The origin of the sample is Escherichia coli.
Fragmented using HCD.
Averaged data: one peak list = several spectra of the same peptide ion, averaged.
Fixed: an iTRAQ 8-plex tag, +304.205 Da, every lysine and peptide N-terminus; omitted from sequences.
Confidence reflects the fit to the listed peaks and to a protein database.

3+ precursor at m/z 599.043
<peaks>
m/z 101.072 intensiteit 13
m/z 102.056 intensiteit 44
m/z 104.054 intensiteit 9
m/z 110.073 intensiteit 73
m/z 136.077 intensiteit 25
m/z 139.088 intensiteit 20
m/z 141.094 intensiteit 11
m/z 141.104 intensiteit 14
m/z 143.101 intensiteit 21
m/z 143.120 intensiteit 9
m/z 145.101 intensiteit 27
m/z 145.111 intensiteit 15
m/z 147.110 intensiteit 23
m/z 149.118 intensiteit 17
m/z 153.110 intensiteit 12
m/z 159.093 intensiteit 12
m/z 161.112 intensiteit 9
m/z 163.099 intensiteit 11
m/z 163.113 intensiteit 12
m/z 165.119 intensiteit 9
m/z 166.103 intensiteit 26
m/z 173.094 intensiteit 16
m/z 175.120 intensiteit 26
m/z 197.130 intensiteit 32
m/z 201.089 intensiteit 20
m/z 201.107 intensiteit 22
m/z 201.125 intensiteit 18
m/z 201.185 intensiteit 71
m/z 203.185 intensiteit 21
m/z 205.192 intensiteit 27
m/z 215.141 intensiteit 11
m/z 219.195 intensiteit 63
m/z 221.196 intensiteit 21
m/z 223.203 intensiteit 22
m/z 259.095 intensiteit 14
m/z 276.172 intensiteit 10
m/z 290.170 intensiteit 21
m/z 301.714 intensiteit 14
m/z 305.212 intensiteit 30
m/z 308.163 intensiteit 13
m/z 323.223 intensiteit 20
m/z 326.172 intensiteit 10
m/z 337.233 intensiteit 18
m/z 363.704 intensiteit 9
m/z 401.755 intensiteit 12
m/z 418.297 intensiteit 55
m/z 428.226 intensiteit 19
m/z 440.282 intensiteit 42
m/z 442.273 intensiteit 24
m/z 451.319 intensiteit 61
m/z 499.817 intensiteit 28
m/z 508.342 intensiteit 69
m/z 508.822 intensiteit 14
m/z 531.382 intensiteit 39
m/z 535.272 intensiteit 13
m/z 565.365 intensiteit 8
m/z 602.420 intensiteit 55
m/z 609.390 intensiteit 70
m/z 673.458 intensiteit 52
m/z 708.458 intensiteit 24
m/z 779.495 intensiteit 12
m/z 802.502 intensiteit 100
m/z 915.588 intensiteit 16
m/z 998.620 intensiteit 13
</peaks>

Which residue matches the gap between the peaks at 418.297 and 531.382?
Observed 113.085, residue mass 113.084, matched to leucine or isoleucine (L/I).

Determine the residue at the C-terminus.
The residue is lysine (K).

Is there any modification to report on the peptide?
No modification to report.

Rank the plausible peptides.
LLAAEITAVTGK, probability 0.99

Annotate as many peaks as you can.
451.319 y1
508.342 y2
609.390 y3
708.458 y4
779.495 y5
418.297 b1
531.382 b2
602.420 b3
673.458 b4
802.502 b5
915.588 b6
998.620 b7-H2O
102.056 immonium E
305.212 cleaved tag

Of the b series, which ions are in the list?
b1, b2, b3, b4, b5 and b6.